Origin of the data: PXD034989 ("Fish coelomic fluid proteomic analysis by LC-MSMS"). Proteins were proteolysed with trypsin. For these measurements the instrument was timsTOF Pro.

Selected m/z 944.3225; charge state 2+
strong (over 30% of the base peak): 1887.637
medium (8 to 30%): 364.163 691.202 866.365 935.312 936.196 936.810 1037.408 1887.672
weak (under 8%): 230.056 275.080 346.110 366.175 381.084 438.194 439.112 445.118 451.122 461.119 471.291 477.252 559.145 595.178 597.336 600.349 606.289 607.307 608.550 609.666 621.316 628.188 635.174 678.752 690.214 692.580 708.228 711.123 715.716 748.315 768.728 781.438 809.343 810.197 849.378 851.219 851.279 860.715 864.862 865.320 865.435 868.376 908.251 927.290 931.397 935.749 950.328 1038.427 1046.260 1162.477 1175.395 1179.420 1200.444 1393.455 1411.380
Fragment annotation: 364.163: y3, 477.252: y4, 606.289: y5, 1037.408: y10, 275.080: b2, 691.202: b6, 851.219: b7, 908.251: b8, 1411.380: b13, 1179.420: y11-H2O, 559.145: b5-NH3, 935.312: precursor-H2O(2+), 1887.637: precursor
Top hit: C[Carbamidomethyl]NADDDC[Carbamidomethyl]GDGSDELGC[Carbamidomethyl]K
Confidence: 90%
Formula: C68H106N22O35S3 | Monoisotopic mass: 1886.6353 Da | Intensity explained: 41% | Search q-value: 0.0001 | Order not shown by the fragments: C1-N2, A3-D6, D9-D12, G15-K17